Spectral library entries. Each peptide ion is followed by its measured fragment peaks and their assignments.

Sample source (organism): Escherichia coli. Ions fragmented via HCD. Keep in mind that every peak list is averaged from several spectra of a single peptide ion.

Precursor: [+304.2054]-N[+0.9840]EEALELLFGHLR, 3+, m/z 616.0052
101.07 16
102.06 69 E immonium
104.05 18
110.07 39 H immonium
129.07 11
136.08 24
139.09 14
141.09 8
141.10 11
143.10 13
145.10 17
145.11 9
147.11 16
149.12 12
153.11 9
155.08 8
157.13 11 AL-CO internal
159.09 15
161.11 6
163.10 10
163.11 7
166.10 33
169.13 8
175.12 40 y1
185.13 10 AL internal
195.09 12 GH internal
197.13 10
198.09 35
199.18 8
201.18 30
203.19 11
205.19 11
213.14 6 y3^2
215.14 18 LE-CO internal
219.19 33
221.20 12
223.20 10
243.14 18 LE internal
249.05 35
259.09 12 EE internal
288.20 9 y2
305.21 28 whole tag
323.22 7
339.67 7
342.16 13 FGH internal
375.18 9
420.24 43 b1
425.26 9 y3
434.25 18
451.32 66
482.29 54 y4
549.28 26 b2
564.40 16
612.33 7 y5-NH3
629.36 90 y5
678.33 62 b3
721.37 8 a4
742.44 57 y6
749.36 100 b4
855.53 36 y7
862.45 38 b5
984.57 24 y8
991.49 55 b6
1104.57 12 b7
How sure: 99%

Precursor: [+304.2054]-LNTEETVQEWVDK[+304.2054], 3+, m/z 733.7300
101.07 18 Q immonium
102.06 21 E immonium
110.07 32
129.10 5
130.07 27
132.08 17
136.08 18
139.09 12
141.09 7
141.10 7
143.10 12
145.10 13
145.11 8
147.11 13
149.12 11
157.10 5
159.09 100 W immonium
163.11 7
166.10 5
167.08 5
170.06 5
173.13 8 TV-CO internal
175.12 7
187.09 6
195.08 6
201.13 6 TV internal
201.18 37
203.19 13
205.19 15
213.09 12
219.20 35
221.20 11
223.20 14
228.14 7 VQ internal
230.11 6 QE-CO internal
240.10 7 QE-H2O internal
241.08 10 EE-H2O internal
258.11 19 QE internal
258.16 6
259.09 5 EE internal
305.21 19 whole tag
323.22 13
372.71 8
390.30 5 a1
418.30 36 b1
451.32 46 y1
487.76 9
532.34 17 b2
547.34 8
566.35 55 y2
633.39 10 b3
665.42 29 y3
763.44 8
851.50 17 y4
892.48 10
948.50 5
974.51 28 b6-H2O
980.54 7 y5
992.53 28 b6
1073.58 9 b7-H2O
1091.59 17 b7
1108.61 5 y6
1219.66 8 b8
1348.70 14 b9
How sure: 99%